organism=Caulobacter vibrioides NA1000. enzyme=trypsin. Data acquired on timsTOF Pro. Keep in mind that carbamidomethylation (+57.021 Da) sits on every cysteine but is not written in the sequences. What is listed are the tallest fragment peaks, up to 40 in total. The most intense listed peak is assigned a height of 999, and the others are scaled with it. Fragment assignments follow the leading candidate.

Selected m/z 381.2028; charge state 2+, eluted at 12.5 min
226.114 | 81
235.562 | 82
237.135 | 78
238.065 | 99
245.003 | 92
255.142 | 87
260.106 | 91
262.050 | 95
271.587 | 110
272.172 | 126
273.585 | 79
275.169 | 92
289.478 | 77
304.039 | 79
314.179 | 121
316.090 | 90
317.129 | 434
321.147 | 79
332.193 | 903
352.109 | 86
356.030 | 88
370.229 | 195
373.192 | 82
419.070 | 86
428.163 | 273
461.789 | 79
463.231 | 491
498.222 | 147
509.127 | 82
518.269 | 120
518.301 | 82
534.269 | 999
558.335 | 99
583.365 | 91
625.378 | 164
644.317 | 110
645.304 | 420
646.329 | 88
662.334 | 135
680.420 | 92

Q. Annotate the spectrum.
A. 534.269 [y6] | 332.193 [y4] | 463.231 [y5] | 317.129 [internal-AMGG] | 645.304 [y7-NH3] | 662.334 [y7] | 314.179 [y4-H2O] | 275.169 [y3] | 260.106 [internal-AMG]

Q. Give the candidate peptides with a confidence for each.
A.
1) VQAMGGAK	99%

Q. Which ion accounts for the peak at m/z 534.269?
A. m/z 534.269 = y6; the last 6 residues (AMGGAK), charge 1+.

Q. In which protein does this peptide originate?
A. methylmalonate-semialdehyde dehydrogenase (CoA acylating) (iolA, A0A0H3C960), residues 245 to 252; it is shared, with other genes numbering 1.